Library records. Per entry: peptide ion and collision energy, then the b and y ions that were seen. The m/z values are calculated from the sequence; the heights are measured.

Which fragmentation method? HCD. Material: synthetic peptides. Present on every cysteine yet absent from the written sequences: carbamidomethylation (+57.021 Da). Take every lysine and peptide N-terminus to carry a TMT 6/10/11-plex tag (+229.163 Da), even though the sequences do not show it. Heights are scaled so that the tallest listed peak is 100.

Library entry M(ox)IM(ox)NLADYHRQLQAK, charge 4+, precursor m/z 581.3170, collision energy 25
370.563 (4%) "y7+++"
376.276 (5%) "y1"
424.917 (11%) "y8+++"
447.313 (8%) "y2"
463.260 (5%) "y9+++"
486.811 (6%) "y6++"
486.939 (9%) "y10+++"
490.290 (7%) "b2"
524.633 (4%) "y11+++"
555.341 (19%) "y7++"
562.648 (4%) "y12+++"
575.371 (7%) "y3"
583.299 (5%) "b12+++"
611.659 (2%) "y13+++"
625.985 (5%) "b13+++"
636.872 (18%) "y8++"
649.664 (3%) "b14+++"
675.823 (1%) "b9++"
694.386 (61%) "y9++"
729.904 (100%) "y10++"
751.368 (33%) "b4"
786.446 (6%) "y11++"
843.468 (9%) "y12++"
864.452 (4%) "b5"
935.489 (1%) "b6"
1050.516 (5%) "b7"
1213.579 (1%) "b8"

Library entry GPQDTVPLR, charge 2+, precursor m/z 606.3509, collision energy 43
175.119 (100%) "y1"
287.192 (35%) "b1"
288.203 (5%) "y2"
350.703 (1%) "y6++"
384.244 (3%) "b2"
385.256 (46%) "y3"
484.324 (17%) "y4"
512.303 (18%) "b3"
585.372 (71%) "y5"
627.330 (91%) "b4"
700.399 (15%) "y6"
728.378 (44%) "b5"
827.446 (17%) "b6"
828.457 (8%) "y7"
924.499 (2%) "b7"
925.510 (9%) "y8"

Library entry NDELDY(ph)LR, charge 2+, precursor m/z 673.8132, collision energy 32
175.119 (96%) "y1"
288.203 (8%) "y2"
344.213 (25%) "b1"
459.240 (85%) "b2"
531.233 (100%) "y3"
588.283 (38%) "b3"
646.260 (13%) "y4"
701.367 (24%) "b4"
759.344 (20%) "y5"
816.394 (94%) "b5"
888.386 (23%) "y6"
1003.413 (9%) "y7"
1059.423 (26%) "b6"
1172.507 (18%) "b7"

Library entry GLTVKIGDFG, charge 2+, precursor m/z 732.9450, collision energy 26
287.192 (2%) "b1"
400.276 (3%) "b2"
479.328 (5%) "b5++"
501.323 (2%) "b3"
535.871 (9%) "b6++"
564.381 (3%) "b7++"
600.392 (3%) "b4"
621.895 (100%) "b8++"
695.429 (12%) "b9++"
865.498 (5%) "y6"
964.567 (2%) "y7"
1065.614 (6%) "y8"
1178.698 (2%) "y9"

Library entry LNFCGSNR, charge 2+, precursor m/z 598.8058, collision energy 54
175.119 (68%) "y1"
289.162 (7%) "y2"
297.127 (1%) "y5++"
343.254 (63%) "b1"
376.194 (4%) "y3"
433.215 (11%) "y4"
457.297 (100%) "b2"
593.246 (4%) "y5"
604.366 (14%) "b3"
740.314 (4%) "y6"
764.396 (3%) "b4"
821.418 (2%) "b5"
854.357 (1%) "y7"

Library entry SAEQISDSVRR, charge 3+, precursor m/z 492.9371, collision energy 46
166.114 (1%) "y2++"
175.119 (74%) "y1"
215.648 (2%) "y3++"
259.164 (34%) "y4++"
316.677 (2%) "y5++"
317.202 (30%) "b1"
331.220 (3%) "y2"
360.193 (3%) "y6++"
388.239 (66%) "b2"
416.735 (2%) "y7++"
430.288 (1%) "y3"
480.765 (2%) "y8++"
517.282 (100%) "b3"
632.347 (2%) "y5"
645.341 (41%) "b4"
719.379 (5%) "y6"
758.425 (3%) "b5"
832.464 (1%) "y7"
960.484 (3%) "b7"